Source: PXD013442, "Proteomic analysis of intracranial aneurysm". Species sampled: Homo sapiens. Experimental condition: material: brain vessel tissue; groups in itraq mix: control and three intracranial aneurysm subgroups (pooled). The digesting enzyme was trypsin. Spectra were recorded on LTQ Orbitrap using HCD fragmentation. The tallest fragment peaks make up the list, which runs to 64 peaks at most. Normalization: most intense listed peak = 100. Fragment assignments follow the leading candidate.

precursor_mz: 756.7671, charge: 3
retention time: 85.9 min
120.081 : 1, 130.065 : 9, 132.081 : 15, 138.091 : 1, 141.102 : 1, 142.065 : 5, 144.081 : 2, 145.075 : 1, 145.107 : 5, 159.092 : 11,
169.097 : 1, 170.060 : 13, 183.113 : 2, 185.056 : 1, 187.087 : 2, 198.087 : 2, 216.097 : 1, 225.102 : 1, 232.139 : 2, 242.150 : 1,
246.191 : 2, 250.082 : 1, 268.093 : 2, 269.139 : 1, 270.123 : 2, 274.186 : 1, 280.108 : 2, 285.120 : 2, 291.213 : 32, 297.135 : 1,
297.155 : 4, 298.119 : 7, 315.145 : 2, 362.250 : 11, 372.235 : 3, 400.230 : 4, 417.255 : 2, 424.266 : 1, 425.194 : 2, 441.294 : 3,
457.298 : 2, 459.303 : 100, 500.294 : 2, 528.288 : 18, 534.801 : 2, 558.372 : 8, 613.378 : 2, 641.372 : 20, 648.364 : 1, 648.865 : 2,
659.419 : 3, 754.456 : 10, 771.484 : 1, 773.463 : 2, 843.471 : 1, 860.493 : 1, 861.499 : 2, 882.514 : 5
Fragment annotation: 459.303 = y(3)+ | 291.213 = y(1)+ | 641.372 = b(5)+ | 528.288 = b(4)+ | 159.092 = immonium W | 362.250 = y(2)+ | 754.456 = b(6)+ | 558.372 = y(4)+ | 882.514 = b(7)+ | 400.230 = b(3)+ | 297.155 = internal PAQ | 372.235 = a(3)+ | 659.419 = y(5)+ | 441.294 = y(3)-H2O+ | 232.139 = b(1)+ | 500.294 = a(4)+ | 613.378 = a(5)+ | 315.145 = internal QW | 773.463 = y(6)+ | 198.087 = internal NT-H2O | 861.499 = y(7)+ 13C | 860.493 = y(7)+ | 169.097 = internal PA | 141.102 = internal PA-CO | 242.150 = internal QI | 216.097 = internal NT | 274.186 = y(1)-NH3+ | 843.471 = y(7)-NH3+
Candidate: (+144.10)-SPAQILQWQVLSNTVPAK(+144.10)
Estimated confidence: 99%
Molecular formula: C98[13C]6H170N26[15N]2O28
Calculated mass: 2267.2881 Da
Backbone bonds with an ion: 13 of 17
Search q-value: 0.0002
Observed mass: 2267.279 Da